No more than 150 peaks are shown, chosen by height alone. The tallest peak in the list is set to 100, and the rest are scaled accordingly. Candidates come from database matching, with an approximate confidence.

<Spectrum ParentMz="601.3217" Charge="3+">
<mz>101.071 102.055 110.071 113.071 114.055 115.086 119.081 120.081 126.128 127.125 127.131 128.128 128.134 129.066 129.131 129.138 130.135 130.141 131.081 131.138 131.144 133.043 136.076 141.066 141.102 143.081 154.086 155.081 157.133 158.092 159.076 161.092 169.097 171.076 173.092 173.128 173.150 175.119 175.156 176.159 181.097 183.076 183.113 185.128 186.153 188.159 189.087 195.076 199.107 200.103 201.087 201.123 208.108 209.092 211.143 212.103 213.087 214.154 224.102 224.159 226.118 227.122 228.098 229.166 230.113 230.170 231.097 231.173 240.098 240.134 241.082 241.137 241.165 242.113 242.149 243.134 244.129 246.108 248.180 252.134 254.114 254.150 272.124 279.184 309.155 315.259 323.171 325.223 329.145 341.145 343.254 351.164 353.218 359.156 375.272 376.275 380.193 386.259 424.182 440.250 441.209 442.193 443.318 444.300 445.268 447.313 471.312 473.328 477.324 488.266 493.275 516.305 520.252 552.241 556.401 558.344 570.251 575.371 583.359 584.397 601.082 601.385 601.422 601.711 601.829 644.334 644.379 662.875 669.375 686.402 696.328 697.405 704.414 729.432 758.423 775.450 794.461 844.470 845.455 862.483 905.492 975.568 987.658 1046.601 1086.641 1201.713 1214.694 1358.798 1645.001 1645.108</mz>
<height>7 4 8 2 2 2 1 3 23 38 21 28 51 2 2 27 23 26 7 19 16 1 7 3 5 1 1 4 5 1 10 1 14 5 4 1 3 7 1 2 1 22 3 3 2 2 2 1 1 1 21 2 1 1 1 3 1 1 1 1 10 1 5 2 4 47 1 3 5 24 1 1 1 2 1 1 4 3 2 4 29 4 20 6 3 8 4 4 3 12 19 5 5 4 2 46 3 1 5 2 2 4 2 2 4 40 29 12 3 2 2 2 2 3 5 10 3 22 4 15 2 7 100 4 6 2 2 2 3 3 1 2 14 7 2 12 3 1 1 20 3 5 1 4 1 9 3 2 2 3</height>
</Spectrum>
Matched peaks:
128.13	reporter
230.17	intact tag
376.28	y1
447.31	y2
127.13	reporter
254.11	b3-H2O
128.13	reporter
129.14	reporter
130.14	reporter
240.13	internal-PAA
126.13	reporter
130.14	reporter
183.08	b2-H2O
575.37	y3
127.13	reporter
201.09	b2
862.48	y6
272.12	b3
131.14	reporter
131.14	reporter
169.10	internal-PA
704.41	y4
341.15	b4-H2O
775.45	y5
226.12	internal-QP
159.08	internal-SA
558.34	y3-NH3
101.07	immonium Q
131.08	internal-SA-CO
228.10	internal-SAS-H2O
157.13	internal-AL-CO
975.57	y7
353.22	internal-PAAL
171.08	internal-ST-H2O
141.10	internal-PA-CO
359.16	b4
102.06	immonium E
173.09	a2
442.19	b5-H2O
244.13	a3
1046.60	y8
230.11	internal-TQ
231.17	intact tag M+1
686.40	y4-H2O
185.13	internal-AL
1214.69	y10
329.15	internal-AEQ
183.11	internal-LS-H2O
141.07	internal-SA-H2O
246.11	internal-SAS
212.10	internal-TQ-H2O
570.25	b6-H2O
440.25	internal-PAALS
114.06	b1
662.88	y11-H2O(2+)
189.09	internal-ST
758.42	y5-NH3
129.13	reporter
201.12	internal-LS
115.09	internal-AA-CO
844.47	y6-H2O
161.09	internal-ST-CO
241.14	internal-PAA M+1
845.46	y6-NH3
143.08	internal-AA
200.10	internal-QA
224.16	y2(2+)
227.12	internal-QP M+1
173.13	internal-LS-CO
Likeliest peptide: (+42.01)-ASASTQPAALSAEQAK(+229.16) (prob. 99%)
Modifications: acetylation on the N-terminus and a TMT 6/10/11-plex tag on K16
Calculated mass: 1800.9420 Da
Precursor mass error: +0.7 ppm
Bond coverage: 13 of 15
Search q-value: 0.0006
Species: Homo sapiens
Stretches of unproven order: T5-Q6, P7-A8

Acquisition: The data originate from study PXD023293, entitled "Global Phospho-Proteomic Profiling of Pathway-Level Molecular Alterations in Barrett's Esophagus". Species: Homo sapiens. Recorded for this sample: material: esophageal biopsy; multiplexed: Barrett's esophagus, paired adjacent normal and non-Barrett's control biopsies. The sample was digested using trypsin. MS instrument: Q Exactive HF-X. Fragment m/z values are singly charged equivalents where a charge could be assigned, and as recorded otherwise.